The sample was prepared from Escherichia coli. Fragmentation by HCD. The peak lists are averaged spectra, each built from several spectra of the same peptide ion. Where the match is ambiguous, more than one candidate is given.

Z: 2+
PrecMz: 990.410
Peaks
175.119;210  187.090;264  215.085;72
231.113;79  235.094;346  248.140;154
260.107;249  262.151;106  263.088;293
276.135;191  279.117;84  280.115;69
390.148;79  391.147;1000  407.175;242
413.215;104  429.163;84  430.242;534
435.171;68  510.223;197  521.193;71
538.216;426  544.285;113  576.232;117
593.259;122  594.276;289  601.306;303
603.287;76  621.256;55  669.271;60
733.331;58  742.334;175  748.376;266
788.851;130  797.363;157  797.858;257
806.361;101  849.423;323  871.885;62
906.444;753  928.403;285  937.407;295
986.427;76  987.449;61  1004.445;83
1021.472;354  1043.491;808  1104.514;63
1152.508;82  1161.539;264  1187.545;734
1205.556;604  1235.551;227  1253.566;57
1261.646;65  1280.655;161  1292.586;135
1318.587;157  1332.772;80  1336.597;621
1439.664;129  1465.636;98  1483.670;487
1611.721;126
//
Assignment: MMQFM[+15.9949]T[+42.0106]MDGTFGNPASR
Match confidence: leaning
Not ruled out: MMQFMT[+42.0106]M[+15.9949]DGTFGNPASR (doubtful)
Taxon: Escherichia coli
Matched peaks, assuming the first: 175.119 (y1), 235.094 (a2), 262.151 (y2), 263.088 (b2), 391.147 (b3), 407.175 (internal-MQF), 413.215 (y4-NH3), 430.242 (y4), 510.223 (a4), 521.193 (b4-NH3), 538.216 (b4), 544.285 (y5), 601.306 (y6), 621.256 (b5-CH4SO), 748.376 (y7), 849.423 (y8), 906.444 (y9), 1004.445 (y10-NH3), 1021.472 (y10), 1152.508 (y11)